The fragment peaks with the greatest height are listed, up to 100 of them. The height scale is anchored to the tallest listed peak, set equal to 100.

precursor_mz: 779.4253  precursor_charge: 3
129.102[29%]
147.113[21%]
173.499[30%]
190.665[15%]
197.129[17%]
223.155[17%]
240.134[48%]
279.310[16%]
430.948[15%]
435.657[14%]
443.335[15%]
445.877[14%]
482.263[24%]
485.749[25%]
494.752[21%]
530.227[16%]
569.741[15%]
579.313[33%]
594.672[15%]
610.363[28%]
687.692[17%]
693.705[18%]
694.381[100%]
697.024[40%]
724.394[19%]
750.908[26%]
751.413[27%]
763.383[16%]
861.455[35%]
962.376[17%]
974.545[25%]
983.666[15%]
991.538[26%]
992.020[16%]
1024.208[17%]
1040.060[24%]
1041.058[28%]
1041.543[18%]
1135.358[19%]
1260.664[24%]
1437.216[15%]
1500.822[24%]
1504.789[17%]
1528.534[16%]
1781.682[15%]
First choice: GSLPPAALEPQTTVIHNPVD(-h2o)GIK
Posterior probability: 0.35
Next best: something unlisted, 0.65
Fragment matches:
* 129.102 = y1-H2O
* 147.113 = y1
* 240.134 = b3-H2O
* 482.263 = internal-PAALE
* 579.313 = y11-NH3^2+
* 610.363 = y6
* 724.394 = y7
* 750.908 = y14^2+
* 751.413 = y14^2+ M+1
* 861.455 = y8
* 974.545 = y9
* 991.538 = y19^2+
* 1040.060 = y20^2+
* 1500.822 = y14

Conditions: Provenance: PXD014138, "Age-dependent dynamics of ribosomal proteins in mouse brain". The sample was taken from Mus musculus. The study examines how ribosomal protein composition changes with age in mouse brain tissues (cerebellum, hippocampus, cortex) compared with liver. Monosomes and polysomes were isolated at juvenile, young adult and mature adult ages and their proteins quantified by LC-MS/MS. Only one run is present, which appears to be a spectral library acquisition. Protein digestion was performed with trypsin. The experiment used Orbitrap Fusion as its mass spectrometer.